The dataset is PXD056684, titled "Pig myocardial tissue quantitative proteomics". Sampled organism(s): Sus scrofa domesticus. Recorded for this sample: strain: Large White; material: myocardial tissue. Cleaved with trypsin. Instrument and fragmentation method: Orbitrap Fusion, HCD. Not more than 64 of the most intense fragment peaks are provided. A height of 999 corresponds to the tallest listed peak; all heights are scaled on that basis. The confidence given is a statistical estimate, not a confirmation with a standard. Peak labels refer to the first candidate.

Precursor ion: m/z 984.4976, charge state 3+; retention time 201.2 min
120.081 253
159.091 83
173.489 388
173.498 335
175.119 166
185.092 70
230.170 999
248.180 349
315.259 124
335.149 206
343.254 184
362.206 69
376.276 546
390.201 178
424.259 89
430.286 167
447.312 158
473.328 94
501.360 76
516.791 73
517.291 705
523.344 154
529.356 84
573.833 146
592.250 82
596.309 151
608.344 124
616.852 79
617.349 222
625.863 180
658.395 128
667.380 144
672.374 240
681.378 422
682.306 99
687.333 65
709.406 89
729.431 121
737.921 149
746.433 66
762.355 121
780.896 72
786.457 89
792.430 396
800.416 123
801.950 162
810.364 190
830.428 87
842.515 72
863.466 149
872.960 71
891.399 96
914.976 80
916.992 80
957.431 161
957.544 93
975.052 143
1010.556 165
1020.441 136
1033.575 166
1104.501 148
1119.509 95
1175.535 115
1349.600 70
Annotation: 175.119 y1 | 335.149 y2 | 592.250 y4 | 762.355 y6 | 891.399 y7 | 1020.441 y8 | 1119.509 y9 | 1349.600 y11 | 424.259 b3++ | 1033.575 b5 | 517.291 b5++ | 573.833 b6++ | 617.349 b7++ | 681.378 b8++ | 737.921 b9++ | 801.950 b10++ | 916.992 b12++ | 608.344 b7-H2O++ | 672.374 b8-H2O++ | 230.170 tag ion
Interpretation: [TMT6plex]-K[TMT6plex]MEADLSQLQTEVEEAVQEC[Carbamidomethyl]R
How sure: 0.99
Close rivals: n/a
Modified residues: a TMT 6/10/11-plex tag on the N-terminus, a TMT 6/10/11-plex tag on K1 and carbamidomethylation on C20 | Formula: C117[13C]8H209N31[15N]2O44S2 | Calculated monoisotopic mass: 2950.4782 Da | Matched intensity: 40% | Measured neutral mass: 2950.471 Da
Probably mixed in: [TMT6plex]-LSVEALNSLTGEFK[TMT6plex] (2+), giving 376.276 y1 | 430.286 b2 | 523.344 y2 | 529.356 b3 | 658.395 b4 | 709.406 y4 | 729.431 b5 | 842.515 b6